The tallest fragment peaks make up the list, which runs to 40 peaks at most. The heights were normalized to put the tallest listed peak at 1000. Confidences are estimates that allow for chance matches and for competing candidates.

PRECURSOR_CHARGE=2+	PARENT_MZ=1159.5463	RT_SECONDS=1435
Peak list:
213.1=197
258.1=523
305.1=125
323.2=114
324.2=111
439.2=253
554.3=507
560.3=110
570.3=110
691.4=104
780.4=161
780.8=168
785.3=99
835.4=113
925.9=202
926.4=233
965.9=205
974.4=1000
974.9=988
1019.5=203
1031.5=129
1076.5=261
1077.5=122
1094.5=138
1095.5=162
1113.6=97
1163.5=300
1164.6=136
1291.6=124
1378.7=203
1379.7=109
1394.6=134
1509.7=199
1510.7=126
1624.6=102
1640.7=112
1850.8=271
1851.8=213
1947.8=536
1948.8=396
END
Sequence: SAVLPPEDMSQSGPSGSHPQGPR
How sure: near certain
Mods: none
Calculated monoisotopic mass: 2317.0757 Da
Mass error: +1.0 ppm
Intensity explained: 63%
Bond coverage: 13 of 22
Specificity: one end was not made by the enzyme
What each peak is:
  258.1 b3
  439.2 y4-18
  554.3 y5
  691.4 y6
  835.4 y8
  926.4 y18^2+
  974.4 y19^2+
  1019.5 y10
  1076.5 y11
  1077.5 y11 M+1
  1163.5 y12
  1164.6 y12 M+1
  1291.6 y13
  1378.7 y14
  1509.7 y15
  1510.7 y15 M+1
  1624.6 y16
  1850.8 y18
  1851.8 y18 M+1
  1947.8 y19
  1948.8 y19 M+1

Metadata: This one is from Homo sapiens. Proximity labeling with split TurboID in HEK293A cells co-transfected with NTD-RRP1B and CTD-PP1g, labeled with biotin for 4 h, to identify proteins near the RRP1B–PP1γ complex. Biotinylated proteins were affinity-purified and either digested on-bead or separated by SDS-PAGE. Sample details: strain: HEK293A; material: cells; genotype: co-transfected NTD-RRP1B and CTD-PP1g split TurboID; treatment: biotin labeling; time: 4 h biotin labeling; extract: streptavidin affinity purification, on-bead digestion. Digested with trypsin. Mass spectrometer: LTQ Orbitrap. Fragmentation method: HCD. Fragment masses are of low resolution, good to about 0.5 m/z.